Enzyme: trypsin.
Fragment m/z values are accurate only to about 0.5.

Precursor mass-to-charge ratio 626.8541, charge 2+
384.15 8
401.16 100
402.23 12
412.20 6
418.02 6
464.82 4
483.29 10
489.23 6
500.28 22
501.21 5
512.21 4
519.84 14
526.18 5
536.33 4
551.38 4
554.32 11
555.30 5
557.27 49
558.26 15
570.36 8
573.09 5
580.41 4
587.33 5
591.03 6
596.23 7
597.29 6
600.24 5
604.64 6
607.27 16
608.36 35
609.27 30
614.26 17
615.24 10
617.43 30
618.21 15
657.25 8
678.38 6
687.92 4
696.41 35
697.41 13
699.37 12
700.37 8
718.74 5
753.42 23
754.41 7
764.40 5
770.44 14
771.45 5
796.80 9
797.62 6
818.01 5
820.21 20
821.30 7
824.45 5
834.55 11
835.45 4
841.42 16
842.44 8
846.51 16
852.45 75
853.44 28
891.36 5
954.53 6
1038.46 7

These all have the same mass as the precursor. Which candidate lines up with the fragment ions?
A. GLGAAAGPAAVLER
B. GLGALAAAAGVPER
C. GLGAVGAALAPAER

(B)
Ion types: b and y; matched: 2 for A, 13 for B and 3 for C.

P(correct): 0.99
Explained peaks:
401.16: y3
500.28: y4
557.27: y5
699.37: y7
770.44: y8
841.42: y9
954.53: y10
412.20: b5
483.29: b6
554.32: b7
696.41: b9
753.42: b10
852.45: b11
536.33: b7-H2O
607.27: b8-H2O
678.38: b9-H2O
834.55: b11-H2O
617.43: prec-H2O(2+)
402.23: y3 M+1
501.21: y4 M+1
555.30: b7 M+1
558.26: y5 M+1
697.41: b9 M+1
754.41: b10 M+1
771.45: y8 M+1
835.45: b11-H2O M+1
842.44: y9 M+1
853.44: b11 M+1